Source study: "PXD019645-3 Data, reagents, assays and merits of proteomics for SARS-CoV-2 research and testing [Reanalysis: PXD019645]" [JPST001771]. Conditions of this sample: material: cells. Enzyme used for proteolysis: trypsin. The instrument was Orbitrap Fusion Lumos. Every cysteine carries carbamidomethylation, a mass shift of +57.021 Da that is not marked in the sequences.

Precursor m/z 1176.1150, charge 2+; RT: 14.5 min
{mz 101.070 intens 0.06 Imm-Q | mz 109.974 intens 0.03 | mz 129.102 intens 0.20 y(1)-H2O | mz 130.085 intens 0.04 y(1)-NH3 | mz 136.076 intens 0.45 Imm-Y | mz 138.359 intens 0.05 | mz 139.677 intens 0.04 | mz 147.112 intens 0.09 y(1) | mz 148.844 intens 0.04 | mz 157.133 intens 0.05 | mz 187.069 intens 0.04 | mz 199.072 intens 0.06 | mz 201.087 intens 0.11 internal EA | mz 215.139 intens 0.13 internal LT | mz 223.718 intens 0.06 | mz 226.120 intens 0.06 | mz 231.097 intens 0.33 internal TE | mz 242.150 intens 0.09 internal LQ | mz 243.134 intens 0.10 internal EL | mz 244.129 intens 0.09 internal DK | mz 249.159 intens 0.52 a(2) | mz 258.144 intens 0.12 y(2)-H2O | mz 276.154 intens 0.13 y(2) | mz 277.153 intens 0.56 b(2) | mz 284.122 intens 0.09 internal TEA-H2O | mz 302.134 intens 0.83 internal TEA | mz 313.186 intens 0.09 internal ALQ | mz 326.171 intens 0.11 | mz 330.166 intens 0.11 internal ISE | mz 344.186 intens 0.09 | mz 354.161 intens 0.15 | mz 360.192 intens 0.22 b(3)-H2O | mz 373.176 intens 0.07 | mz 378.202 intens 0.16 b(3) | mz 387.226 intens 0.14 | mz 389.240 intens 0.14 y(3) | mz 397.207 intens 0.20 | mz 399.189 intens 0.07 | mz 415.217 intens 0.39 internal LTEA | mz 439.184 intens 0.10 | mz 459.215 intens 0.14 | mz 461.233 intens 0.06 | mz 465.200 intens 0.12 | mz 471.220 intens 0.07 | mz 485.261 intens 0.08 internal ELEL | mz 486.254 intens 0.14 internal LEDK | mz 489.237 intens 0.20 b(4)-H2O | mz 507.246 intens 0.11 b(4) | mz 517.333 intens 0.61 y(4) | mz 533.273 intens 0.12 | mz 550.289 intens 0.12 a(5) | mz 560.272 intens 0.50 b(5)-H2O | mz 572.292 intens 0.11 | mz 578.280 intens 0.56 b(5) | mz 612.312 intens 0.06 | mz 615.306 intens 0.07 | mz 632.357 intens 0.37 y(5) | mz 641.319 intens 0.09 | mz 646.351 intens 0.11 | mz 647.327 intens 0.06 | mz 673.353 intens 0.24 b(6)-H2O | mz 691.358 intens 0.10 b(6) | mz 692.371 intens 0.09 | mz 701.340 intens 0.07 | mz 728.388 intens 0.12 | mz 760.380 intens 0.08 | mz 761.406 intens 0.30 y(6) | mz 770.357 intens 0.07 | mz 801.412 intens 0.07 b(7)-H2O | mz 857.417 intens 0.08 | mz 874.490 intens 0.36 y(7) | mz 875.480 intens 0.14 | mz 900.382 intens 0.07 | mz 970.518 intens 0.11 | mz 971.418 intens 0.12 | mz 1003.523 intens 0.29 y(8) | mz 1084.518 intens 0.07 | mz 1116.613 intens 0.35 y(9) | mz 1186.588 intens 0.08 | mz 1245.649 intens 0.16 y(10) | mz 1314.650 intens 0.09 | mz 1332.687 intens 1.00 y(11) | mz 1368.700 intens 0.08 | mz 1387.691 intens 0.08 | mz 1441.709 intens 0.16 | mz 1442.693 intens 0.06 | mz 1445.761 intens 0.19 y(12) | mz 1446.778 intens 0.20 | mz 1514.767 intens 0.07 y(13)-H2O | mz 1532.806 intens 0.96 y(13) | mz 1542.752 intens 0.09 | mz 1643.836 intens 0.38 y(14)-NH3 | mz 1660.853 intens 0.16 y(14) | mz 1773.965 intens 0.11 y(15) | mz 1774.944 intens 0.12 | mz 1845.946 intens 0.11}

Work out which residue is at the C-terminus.
The residue is lysine (K).

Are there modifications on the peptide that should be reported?
No, none.

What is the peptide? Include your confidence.
YLTEALQSISELELEDKLEK (0.99)

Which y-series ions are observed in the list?
y1, y2, y3, y4, y5, y6, y7, y8, y9, y10, y11, y12, y13, y14 and y15.